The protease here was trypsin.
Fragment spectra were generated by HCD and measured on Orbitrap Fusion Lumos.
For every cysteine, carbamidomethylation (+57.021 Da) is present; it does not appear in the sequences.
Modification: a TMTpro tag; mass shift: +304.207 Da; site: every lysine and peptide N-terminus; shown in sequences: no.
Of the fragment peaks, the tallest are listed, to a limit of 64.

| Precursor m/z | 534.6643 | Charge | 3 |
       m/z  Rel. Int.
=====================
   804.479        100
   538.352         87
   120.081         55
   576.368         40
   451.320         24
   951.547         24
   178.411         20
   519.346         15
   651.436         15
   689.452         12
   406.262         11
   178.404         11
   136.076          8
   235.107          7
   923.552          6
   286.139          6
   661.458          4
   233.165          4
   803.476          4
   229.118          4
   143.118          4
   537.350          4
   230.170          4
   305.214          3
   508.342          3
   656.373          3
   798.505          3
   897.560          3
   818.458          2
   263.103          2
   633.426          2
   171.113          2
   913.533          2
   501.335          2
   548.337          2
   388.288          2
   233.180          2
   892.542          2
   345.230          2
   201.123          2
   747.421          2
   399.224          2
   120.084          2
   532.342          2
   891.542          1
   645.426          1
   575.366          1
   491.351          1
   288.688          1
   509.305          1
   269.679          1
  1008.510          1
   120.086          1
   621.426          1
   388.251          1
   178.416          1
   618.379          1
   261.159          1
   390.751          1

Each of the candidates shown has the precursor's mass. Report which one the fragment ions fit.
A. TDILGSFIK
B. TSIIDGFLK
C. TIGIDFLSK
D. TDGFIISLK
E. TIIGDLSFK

C
Matched b and y ions: 4 for A, 2 for B, 12 for C, 4 for D and 7 for E.

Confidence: 99%
Interpreted peaks: immonium F (120.081), int IG-CO (143.118), int IG (171.113), int LS (201.123), int ID (229.118), int FL-CO (233.165), int DF-CO (235.107), int FL (261.159), int DF (263.103), y2 2+ (269.679), int GID (286.139), intact tag (305.214), y4-H2O 2+ (390.751), int IGID (399.224), b1 (406.262), y1 (451.320), a2 (491.351), b2-H2O (501.335), b2 (519.346), y2 (538.352), b3 (576.368), y3-H2O (633.426), y3 (651.436), a4 (661.458), b4 (689.452), y4 (798.505), b5 (804.479), y5 (913.533), a6 (923.552), b6 (951.547)